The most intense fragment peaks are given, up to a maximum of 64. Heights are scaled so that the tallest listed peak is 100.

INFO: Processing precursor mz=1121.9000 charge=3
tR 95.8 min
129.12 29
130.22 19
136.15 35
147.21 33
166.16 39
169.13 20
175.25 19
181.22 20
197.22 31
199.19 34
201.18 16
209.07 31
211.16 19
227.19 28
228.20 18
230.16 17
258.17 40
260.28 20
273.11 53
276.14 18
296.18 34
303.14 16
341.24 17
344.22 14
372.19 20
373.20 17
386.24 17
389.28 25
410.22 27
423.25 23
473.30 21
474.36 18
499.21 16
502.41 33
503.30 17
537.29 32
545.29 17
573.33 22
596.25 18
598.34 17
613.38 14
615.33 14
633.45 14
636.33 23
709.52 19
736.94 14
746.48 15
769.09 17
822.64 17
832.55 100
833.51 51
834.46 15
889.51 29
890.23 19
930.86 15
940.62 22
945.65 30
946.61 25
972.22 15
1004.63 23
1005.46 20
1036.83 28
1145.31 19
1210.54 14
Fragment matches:
147.21  y1 +K
260.28  y2 +L
423.25  y3 +Y
537.29  y4 +N
636.33  y5 +V
832.55  y7 +PV
945.65  y8 +L
573.33  y10^2 +SL
273.11  b2 +[Delta:H(2)C(2)]-VM[Oxidation]
372.19  b3 +V
769.09  b14^2
972.22  b17^2 +YNE
1210.54  b21^2
129.12  y1-H2O
344.22  a3
473.30  b4 or y8^2
136.15  Imm-Y
833.51  y7+i
Call: [Delta:H(2)C(2)]-VM[Oxidation]VTSHLGRPTEGEYNEEFSLLPVVNYLK
Match confidence: 0.85
Competing matches: n/a
Calculated mass: 3362.6857 Da
Mass error: -2.2 ppm
Share of listed intensity explained: 36%
Bonds covered: 12 of 28
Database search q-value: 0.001
Neutral mass: 3362.678 Da
Order taken from the database: V1-M2, T4-E14, Y15-E17, E18-F19, S20-L21, P23-V24

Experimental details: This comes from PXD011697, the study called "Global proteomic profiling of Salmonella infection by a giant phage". Organism of origin: Salmonella phage SPN3US. The peptides come from proteins digested with trypsin. MS/MS acquired on Orbitrap Fusion Lumos. MS2 resolution: low (0.5 m/z tolerance).